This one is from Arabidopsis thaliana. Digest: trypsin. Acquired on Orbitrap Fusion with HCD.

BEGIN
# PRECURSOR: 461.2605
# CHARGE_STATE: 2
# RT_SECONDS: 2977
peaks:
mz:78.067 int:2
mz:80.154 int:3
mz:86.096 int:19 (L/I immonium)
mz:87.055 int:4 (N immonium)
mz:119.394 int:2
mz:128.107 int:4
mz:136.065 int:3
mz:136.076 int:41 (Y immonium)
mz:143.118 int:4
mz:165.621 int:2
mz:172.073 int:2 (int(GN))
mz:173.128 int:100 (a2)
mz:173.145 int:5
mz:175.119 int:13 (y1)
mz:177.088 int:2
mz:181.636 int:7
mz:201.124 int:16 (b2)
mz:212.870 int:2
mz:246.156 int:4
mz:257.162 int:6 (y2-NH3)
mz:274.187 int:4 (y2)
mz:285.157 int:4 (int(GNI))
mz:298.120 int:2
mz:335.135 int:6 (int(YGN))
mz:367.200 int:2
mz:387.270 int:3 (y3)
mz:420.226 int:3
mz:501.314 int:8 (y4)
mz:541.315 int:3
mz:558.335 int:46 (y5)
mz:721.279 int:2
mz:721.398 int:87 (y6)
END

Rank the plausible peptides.
SLYGNIVR (99%)